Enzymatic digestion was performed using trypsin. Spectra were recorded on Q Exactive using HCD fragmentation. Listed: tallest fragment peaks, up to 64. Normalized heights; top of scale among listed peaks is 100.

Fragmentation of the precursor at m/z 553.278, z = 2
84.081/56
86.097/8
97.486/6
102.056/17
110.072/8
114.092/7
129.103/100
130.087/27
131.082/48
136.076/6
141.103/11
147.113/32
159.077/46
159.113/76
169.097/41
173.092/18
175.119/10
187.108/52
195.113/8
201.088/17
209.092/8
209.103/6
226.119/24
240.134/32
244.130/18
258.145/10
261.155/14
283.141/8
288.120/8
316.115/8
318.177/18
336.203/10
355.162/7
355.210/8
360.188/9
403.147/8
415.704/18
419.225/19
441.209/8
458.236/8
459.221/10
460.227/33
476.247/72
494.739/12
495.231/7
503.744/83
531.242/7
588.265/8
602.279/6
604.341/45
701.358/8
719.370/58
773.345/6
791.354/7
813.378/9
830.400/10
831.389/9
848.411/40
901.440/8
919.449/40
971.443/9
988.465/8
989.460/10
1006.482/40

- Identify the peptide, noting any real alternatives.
  1) VSAEDKGTGNK	near certain

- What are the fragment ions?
  imm(K-NH3) (84.081) | imm(E) (102.056) | y1-H2O (129.103) | y1-NH3 (130.087) | int. SA-CO (131.082) | y1 (147.113) | int. SA (159.077) | a2 (159.113) | b2-H2O (169.097) | int. AE-CO (173.092) | b2 (187.108) | int. AE (201.088) | b3-H2O (240.134) | y2-NH3 (244.130) | b3 (258.145) | y2 (261.155) | int. SAE (288.120) | int. AED (316.115) | y3 (318.177) | y7 2+ (360.188) | int. SAED (403.147) | y8-H2O 2+ (415.704) | y4 (419.225) | y5-H2O (458.236) | y5-NH3 (459.221) | y9 2+ (460.227) | y5 (476.247) | y10-H2O 2+ (494.739) | y10-NH3 2+ (495.231) | y10 2+ (503.744) | y6 (604.341) | y7-H2O (701.358) | y7 (719.370) | y8-H2O (830.400) | y8-NH3 (831.389) | y8 (848.411) | y9-H2O (901.440) | y9 (919.449) | y10-H2O (988.465) | y10-NH3 (989.460) | y10 (1006.482)

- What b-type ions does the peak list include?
  b2 and b3.

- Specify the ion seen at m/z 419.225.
  Peak m/z 419.225 -> y4: the last 4 residues (TGNK), charge 1+.